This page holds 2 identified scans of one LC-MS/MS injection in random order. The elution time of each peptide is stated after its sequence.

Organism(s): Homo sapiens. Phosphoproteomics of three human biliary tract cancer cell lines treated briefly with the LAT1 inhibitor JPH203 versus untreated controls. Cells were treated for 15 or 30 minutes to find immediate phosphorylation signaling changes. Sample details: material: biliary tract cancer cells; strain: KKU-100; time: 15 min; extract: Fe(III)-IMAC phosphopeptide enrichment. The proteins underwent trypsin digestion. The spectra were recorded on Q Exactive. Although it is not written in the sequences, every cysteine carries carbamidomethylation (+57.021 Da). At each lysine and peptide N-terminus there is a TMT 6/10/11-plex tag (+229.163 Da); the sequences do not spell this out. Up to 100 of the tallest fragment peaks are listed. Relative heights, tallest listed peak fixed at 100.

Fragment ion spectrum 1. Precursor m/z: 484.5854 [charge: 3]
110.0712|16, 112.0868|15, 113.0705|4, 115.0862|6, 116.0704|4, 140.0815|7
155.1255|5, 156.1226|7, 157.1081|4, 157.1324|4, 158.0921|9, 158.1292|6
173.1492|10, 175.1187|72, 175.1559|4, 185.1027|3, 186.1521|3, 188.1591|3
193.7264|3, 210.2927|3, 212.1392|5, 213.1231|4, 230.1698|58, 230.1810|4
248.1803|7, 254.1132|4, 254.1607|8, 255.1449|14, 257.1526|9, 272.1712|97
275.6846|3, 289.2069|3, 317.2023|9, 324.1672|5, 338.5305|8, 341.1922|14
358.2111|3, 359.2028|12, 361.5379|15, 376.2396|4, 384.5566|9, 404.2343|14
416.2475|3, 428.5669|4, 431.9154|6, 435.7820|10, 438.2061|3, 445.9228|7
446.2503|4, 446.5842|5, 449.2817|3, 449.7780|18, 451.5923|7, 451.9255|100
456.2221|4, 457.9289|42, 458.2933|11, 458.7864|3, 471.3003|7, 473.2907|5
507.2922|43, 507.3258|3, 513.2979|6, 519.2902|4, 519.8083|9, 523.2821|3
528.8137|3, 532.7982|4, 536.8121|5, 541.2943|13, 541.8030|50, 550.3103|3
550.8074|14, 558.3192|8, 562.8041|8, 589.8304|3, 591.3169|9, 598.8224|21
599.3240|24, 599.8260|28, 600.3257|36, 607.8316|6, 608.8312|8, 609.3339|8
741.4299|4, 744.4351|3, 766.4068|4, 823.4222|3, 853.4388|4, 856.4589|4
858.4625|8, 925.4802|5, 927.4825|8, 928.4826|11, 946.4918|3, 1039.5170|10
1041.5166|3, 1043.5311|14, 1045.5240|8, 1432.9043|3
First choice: SSHKDS(ph)PR, 99%
Peak assignments: immonium H at 110.0712 | immonium R-NH3 at 112.0868 | y1-H2O+ at 157.1081 | y1-NH3+ at 158.0921 | y1+ at 175.1187 | cleaved tag at 230.1698 | y2-H2O+ at 254.1607 | y2-NH3+ at 255.1449 | y2+ at 272.1712 | a1+ at 289.2069 | b1+ at 317.2023 | y3-H3PO4+ at 341.1922 | a2+ at 376.2396 | b2+ at 404.2343 | b4++ at 449.7780 | p-H3PO4+++ at 451.9255 | int KD at 473.2907 | b5++ at 507.2922 | a3+ at 513.2979 | y7-H3PO4++ at 519.2902 | b3-H2O+ at 523.2821 | b3+ at 541.2943 | b6-H3PO4++ at 541.8030
Eluted at 25.4 min

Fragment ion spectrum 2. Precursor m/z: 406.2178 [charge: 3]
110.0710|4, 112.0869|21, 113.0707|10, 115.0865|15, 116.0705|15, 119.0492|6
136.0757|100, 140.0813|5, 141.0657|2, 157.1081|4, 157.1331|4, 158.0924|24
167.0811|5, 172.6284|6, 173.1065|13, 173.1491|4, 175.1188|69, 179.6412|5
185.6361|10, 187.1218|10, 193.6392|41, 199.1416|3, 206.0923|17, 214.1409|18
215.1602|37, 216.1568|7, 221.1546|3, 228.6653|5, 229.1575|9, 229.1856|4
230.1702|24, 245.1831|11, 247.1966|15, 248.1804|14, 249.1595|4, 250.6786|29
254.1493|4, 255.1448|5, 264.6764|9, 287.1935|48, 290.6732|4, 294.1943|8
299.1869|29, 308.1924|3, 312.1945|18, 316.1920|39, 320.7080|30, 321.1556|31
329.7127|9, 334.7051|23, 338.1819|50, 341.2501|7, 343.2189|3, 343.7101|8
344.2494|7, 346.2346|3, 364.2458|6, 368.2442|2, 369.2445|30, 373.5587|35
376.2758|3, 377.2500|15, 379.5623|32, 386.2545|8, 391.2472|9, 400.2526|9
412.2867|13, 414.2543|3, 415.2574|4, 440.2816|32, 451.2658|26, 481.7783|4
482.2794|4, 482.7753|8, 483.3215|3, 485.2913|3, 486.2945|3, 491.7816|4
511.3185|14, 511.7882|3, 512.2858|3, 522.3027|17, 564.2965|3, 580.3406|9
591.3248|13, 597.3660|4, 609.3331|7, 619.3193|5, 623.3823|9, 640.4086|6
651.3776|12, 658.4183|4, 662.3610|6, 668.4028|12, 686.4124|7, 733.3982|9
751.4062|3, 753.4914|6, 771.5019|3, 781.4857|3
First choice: RAAS(ph)AIYR, 99%
Peak assignments: immonium R-NH3 at 112.0869 | immonium Y at 136.0757 | y1-H2O+ at 157.1081 | y1-NH3+ at 158.0924 | y1+ at 175.1188 | b1++ at 193.6392 | b2++ at 229.1575 | cleaved tag at 230.1702 | b3++ at 264.6764 | b4-H3PO4++ at 299.1869 | y2-NH3+ at 321.1556 | b5-H3PO4++ at 334.7051 | y2+ at 338.1819 | p-H3PO4+++ at 373.5587 | b6-H3PO4++ at 391.2472 | b2-NH3+ at 440.2816 | y3+ at 451.2658 | b3-NH3+ at 511.3185 | y4+ at 522.3027 | y5-H3PO4+ at 591.3248 | b4-H3PO4+ at 597.3660 | y6-H3PO4+ at 662.3610 | b5-H3PO4+ at 668.4028 | y7-H3PO4+ at 733.3982 | b6-H3PO4+ at 781.4857
Eluted at 42.6 min